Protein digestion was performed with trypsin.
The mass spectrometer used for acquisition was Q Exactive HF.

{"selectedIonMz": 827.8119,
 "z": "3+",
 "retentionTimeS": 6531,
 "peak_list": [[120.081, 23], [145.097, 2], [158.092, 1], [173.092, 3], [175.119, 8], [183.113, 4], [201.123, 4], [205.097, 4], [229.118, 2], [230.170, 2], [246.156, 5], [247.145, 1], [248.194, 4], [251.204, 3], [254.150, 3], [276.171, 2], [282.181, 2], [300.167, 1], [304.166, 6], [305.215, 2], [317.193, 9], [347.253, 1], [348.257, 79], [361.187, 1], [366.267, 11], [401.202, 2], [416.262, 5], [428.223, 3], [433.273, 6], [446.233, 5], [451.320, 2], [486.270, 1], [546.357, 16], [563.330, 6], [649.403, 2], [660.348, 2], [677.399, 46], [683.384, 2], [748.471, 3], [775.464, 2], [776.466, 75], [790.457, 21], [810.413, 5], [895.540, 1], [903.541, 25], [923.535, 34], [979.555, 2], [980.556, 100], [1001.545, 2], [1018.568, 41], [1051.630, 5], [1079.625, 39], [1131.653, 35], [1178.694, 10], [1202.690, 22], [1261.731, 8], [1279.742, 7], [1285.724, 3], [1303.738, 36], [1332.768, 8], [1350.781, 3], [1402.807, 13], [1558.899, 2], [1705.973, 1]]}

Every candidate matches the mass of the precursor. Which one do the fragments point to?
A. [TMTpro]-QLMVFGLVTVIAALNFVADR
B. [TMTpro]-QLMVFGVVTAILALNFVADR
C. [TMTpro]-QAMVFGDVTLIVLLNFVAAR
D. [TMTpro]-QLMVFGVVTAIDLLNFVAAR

D - [TMTpro]-QLMVFGVVTAIDLLNFVAAR.

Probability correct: 99%
Annotation:
175.12 → y(1) +R
246.16 → y(2) +A
317.19 → y(3) +A
416.26 → y(4) +V
563.33 → y(5) +F
790.46 → y(7) +LN
903.54 → y(8) +L
1018.57 → y(9) +D
1131.65 → y(10) +I
1202.69 → y(11) +A
1303.74 → y(12) +T
1402.81 → y(13) +V
1558.90 → y(15) +GV
1705.97 → y(16) +F
433.27 → b(1) +[TMTpro]-Q
546.36 → b(2) +L
677.40 → b(3) +M
776.47 → b(4) +V
923.54 → b(5) +F
980.56 → b(6) +G
1079.63 → b(7) +V
1178.69 → b(8) +V
1279.74 → b(9) +T
1350.78 → b(10) +A
158.09 → y(1)-NH3
300.17 → y(3)-NH3
660.35 → y(6)-NH3
1001.55 → y(9)-NH3
1285.72 → y(12)-H2O
1261.73 → b(9)-H2O
1332.77 → b(10)-H2O
649.40 → a(3)
748.47 → a(4)
895.54 → a(5)
1051.63 → a(7)
145.10 → internal-TA-CO
173.09 → internal-TA
183.11 → internal-VT-H2O
201.12 → internal-VT
205.10 → internal-FG
229.12 → internal-ID
247.15 → internal-VF
304.17 → internal-VFG
361.19 → internal-NFV
401.20 → internal-TAID
120.08 → imm F
305.22 → whole tag